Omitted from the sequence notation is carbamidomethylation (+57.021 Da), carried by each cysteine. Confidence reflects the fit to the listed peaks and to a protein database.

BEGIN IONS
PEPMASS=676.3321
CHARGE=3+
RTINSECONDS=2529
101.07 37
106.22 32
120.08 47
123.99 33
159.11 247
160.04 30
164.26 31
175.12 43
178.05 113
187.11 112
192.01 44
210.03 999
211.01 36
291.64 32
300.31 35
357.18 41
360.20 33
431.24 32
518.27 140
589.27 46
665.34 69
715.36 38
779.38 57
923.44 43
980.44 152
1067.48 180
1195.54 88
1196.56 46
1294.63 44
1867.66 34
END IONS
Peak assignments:
| m/z | ion |
|---|---|
| 101.07 | imm. Q |
| 120.08 | imm. F |
| 159.11 | a(2) |
| 175.12 | y(1) |
| 187.11 | b(2) |
| 357.18 | b(4)-H2O |
| 360.20 | y(3) |
| 431.24 | y(4) |
| 518.27 | y(5) |
| 589.27 | y(12)-H2O^2+ |
| 665.34 | y(6) |
| 715.36 | b(8)-H2O |
| 779.38 | y(7) |
| 923.44 | y(9) |
| 980.44 | y(10) |
| 1067.48 | y(11) |
| 1195.54 | y(12) |
| 1294.63 | y(13) |
Proposed peptide: SVTSLSSAVQSGGSNFSAGQR, firm
PTMs: none | Formula: C82H135N27O33 | Monoisotopic mass: 2025.9716 Da | Precursor mass error: +1.4 ppm | Intensity explained: 50% | Cleavages seen: 12 of 20 | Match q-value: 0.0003

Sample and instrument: The protease here was trypsin. Acquisition: HCD on Q Exactive.